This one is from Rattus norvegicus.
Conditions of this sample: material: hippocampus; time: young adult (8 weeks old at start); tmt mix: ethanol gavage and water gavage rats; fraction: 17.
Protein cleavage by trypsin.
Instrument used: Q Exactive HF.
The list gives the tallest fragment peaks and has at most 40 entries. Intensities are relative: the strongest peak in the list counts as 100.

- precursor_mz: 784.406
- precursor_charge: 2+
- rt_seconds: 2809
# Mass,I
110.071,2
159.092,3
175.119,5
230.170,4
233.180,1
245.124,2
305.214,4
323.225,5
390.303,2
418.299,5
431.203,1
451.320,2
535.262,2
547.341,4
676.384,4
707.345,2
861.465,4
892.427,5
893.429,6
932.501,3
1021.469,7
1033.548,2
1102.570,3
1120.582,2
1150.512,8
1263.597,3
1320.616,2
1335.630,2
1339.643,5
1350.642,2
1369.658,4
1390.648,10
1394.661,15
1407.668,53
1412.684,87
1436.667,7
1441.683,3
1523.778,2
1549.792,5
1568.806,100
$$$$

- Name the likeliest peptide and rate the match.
  1) [+304.2071]-LEEGQATSWSR	99%

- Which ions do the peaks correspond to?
    159.09 Imm-W
  175.12 y1
  245.12 y2-NH3
  305.21 intact tag
  390.30 a1
  418.30 b1
  431.20 y3-NH3
  535.26 y4
  547.34 b2
  676.38 b3
  707.35 y6
  861.47 b5
  892.43 y8
  932.50 b6
  1021.47 y9
  1033.55 b7
  1102.57 b8-H2O
  1120.58 b8
  1150.51 y10